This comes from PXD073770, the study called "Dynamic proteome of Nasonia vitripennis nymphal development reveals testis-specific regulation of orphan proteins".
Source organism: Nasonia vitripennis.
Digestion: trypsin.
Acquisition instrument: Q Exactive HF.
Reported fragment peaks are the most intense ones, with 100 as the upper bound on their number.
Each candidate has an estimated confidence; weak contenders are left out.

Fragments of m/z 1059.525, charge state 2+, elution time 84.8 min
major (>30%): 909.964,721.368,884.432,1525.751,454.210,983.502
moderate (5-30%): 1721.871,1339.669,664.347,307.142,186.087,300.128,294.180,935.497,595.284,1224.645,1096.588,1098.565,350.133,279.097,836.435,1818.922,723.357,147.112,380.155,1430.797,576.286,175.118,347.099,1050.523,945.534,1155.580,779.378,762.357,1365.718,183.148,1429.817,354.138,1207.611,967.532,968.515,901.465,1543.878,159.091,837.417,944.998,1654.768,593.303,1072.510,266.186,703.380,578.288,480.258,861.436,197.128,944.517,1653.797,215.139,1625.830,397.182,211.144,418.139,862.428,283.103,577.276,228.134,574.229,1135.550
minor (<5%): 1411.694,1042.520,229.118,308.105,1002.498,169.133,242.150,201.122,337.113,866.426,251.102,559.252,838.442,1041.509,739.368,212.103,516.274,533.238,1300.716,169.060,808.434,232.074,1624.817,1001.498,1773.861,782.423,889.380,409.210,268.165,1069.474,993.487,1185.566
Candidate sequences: {"ANNPPVWDQIVYGPIFC[Carbamidomethyl]K": "very high, 99%"}
Modifications: carbamidomethylation on C17
Chemical formula: C99H144N24O26S
Share of listed intensity explained: 64%
Bond coverage: 15 of 17
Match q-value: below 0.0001
Protein: Neural-cadherin (A0A7M7PZZ6)
Location: 1153-1170
Organism: Nasonia vitripennis
Measured neutral mass: 2117.035 Da
Order not fixed by the main ion series: A1-N2, P14-I15
Peaks accounted for: 147.112 y1, 159.091 immonium W, 169.060 b2-17, 169.133 internal PV-28, 183.148 internal PI-28, 186.087 b2, 197.128 internal PV, 211.144 internal PI, 212.103 internal NP, 242.150 internal QI, 268.165 internal GPI, 283.103 b3-17, 294.180 internal PPV, 300.128 b3, 307.142 y2, 308.105 internal FC[Carbamidomethyl], 380.155 b4-17, 397.182 b4, 454.210 y3, 480.258 internal PPVW, 593.303 b6, 595.284 internal PPVWD, 664.347 y5, 721.368 y6, 762.357 b7-17, 779.378 b7, 861.436 y14^2, 884.432 y7, 909.964 y15^2, 983.502 y8, 1050.523 prec-18^2, 1096.588 y9, 1135.550 b10, 1207.611 y10-17, 1224.645 y10, 1339.669 y11, 1525.751 y12, 1624.817 y13, 1625.830 y13 13C, 1721.871 y14, 1818.922 y15